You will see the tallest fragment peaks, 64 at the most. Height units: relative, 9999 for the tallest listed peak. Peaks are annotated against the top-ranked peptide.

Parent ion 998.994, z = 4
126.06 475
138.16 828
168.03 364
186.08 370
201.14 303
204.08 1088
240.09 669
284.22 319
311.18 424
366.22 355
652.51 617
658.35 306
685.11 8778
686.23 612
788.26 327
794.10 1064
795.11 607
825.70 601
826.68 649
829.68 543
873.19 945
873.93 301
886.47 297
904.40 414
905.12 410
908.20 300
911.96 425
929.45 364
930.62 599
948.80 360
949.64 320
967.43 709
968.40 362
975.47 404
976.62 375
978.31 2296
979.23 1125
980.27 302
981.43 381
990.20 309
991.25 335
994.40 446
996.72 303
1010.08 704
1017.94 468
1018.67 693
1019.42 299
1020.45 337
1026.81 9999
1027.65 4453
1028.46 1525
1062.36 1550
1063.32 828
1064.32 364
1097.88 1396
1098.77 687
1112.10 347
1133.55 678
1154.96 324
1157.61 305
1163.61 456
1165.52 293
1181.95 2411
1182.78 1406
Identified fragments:
658.35 y(5)
794.10 y(13)^2
873.19 y(15)^2
978.31 y(17)^2
1026.81 y(18)^2
685.11 y(18)^3
1062.36 y(19)^2
1097.88 y(20)^2
1181.95 y(22)^2
967.43 b(9)
968.40 b(9) M+1
Sequence: GPYSNPYSTPYSGPYPAAAPPLSAPNYPTISRPLIC(+57.02)R (probable, 90%)
Modified residues: carbamidomethylation on C36
Molecular formula: C183H270N46O53S
Monoisotopic mass: 3991.9567 Da
Share of listed intensity explained: 49%
Protein match: Fibulin-5 (FBLN5, Q9UBX5)
Residues: 78-114
Order not fixed by the main ion series: G1-T9, P10-Y15, P16-A17, P21-L22, S23-A24, P25-R32, P33-R37

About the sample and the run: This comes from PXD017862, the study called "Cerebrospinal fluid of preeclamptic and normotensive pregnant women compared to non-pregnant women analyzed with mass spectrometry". Organism of origin: Homo sapiens. Sample conditions: material: cerebrospinal fluid; clinical group: preeclampsia. The digesting enzyme was trypsin. Acquisition was done on Orbitrap Fusion Lumos. Expect fragment mass errors of up to 0.5 m/z.